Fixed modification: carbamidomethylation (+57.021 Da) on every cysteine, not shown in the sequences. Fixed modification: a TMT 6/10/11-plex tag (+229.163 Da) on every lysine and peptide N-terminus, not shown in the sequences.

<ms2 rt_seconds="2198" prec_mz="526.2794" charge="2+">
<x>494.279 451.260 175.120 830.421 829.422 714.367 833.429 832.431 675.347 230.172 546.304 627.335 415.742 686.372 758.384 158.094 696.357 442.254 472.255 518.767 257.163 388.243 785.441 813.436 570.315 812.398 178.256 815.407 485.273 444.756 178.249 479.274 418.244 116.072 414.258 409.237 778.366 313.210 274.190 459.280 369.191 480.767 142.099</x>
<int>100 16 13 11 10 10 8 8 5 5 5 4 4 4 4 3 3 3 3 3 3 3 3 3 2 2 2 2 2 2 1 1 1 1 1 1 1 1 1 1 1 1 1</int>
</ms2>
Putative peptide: M[Oxidation]EQGSVR [fairly confident, 90%]
PTMs: oxidation on M1; Elemental formula: C39[13C]4H75N12[15N]O15S; Explained intensity: 61%; Cleavages seen: 5 of 6; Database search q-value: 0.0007; Stretches of unproven order: G4-S5
Assignments:
158.094	y(1)-NH3
175.120	y(1)
230.172	tag ion
257.163	y(2)-NH3
274.190	y(2)
418.244	y(4)
442.254	b(2)-CH4SO
494.279	precursor-CH4SO++
546.304	y(5)
570.315	b(3)-CH4SO
627.335	b(4)-CH4SO
675.347	y(6)
714.367	b(5)-CH4SO
778.366	b(5)
813.436	b(6)-CH4SO

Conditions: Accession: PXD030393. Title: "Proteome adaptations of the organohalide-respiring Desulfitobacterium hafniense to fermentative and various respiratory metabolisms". The specimen is from Desulfitobacterium hafniense DCB-2. Recorded for this sample: strain: DCB-2; material: cells; extract: OFF-Gel peptide fraction; fraction: 05. Proteolytic enzyme: trypsin. Fragment spectra were generated by HCD and measured on Orbitrap Fusion Lumos.